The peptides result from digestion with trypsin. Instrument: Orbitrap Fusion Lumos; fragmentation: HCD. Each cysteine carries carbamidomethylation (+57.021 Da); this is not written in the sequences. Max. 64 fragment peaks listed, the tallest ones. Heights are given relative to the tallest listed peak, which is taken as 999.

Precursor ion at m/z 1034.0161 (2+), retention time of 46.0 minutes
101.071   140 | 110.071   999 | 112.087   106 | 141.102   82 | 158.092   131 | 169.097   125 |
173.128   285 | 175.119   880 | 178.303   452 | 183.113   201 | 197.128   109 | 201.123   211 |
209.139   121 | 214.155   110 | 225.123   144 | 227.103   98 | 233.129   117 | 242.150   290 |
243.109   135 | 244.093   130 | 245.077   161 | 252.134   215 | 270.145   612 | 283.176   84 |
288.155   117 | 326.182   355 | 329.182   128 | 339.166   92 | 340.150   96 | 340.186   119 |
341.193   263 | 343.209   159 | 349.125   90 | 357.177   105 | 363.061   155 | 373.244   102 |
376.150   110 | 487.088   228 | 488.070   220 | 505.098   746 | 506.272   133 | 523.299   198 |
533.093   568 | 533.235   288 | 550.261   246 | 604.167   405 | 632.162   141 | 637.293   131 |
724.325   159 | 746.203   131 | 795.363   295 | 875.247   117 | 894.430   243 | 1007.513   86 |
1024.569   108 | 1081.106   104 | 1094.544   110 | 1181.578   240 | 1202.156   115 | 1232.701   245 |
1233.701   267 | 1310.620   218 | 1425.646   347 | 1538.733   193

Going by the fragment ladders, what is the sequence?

Precursor record: m/z 1034.0161 | charge 2+ | neutral mass 2066.018 Da.

y ions read from the C-terminal end; the starting point is water plus a proton (19.018):
y1 175.119: +156.101 = R
y 550.261: +375.142 = unidentified residues
y 637.293: +87.032 = S
y 724.325: +87.032 = S
y 795.363: +71.038 = A
y 894.430: +99.067 = V
y 1007.513: +113.083 = L/I
y 1094.544: +87.031 = S
y 1181.578: +87.034 = S
y 1310.620: +129.042 = E
y 1425.646: +115.026 = D
y 1538.733: +113.087 = L/I
From the final y ion to the whole peptide (MH+): 528.29 = unidentified residues

The b-ion series, read from the N-terminus, with a start of 1.007 (one proton):
b2 201.123: +200.116 = a gap consistent with L/I + S, or T + V
b3 288.155: +87.032 = S

From b 288.155, y 1538.733 and the neutral mass: 241.14 = a gap consistent with L/I + Q

Reading, N- to C-terminus: <gap 200.116>S<gap 241.14>LDESSLVASS<gap 375.142>R (unresolved stretches are given as masses). L is written for L/I.

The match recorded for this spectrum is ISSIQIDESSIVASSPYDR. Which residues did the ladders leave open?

200.116: IS, 200.116 by calculation
241.14: IQ, 241.143 by calculation
375.142: PYD, 375.143 by calculation
Whole peptide: calculated 2066.017 Da, measured 2066.018.

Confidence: 0.99
Fragment matches: y1 175.119, y4 550.261, y5 637.293, y6 724.325, y7 795.363, y8 894.430, y9 1007.513, y10 1094.544, y11 1181.578, y12 1310.620, y13 1425.646, y14 1538.733, b2 201.123, b3 288.155, y1-NH3 158.092, y4-NH3 533.235, b2-H2O 183.113, b3-H2O 270.145, a2 173.128, internal SIQ 329.182, internal QID 357.177, internal PYD 376.150, imm(Q) 101.071, imm(R-NH3) 112.087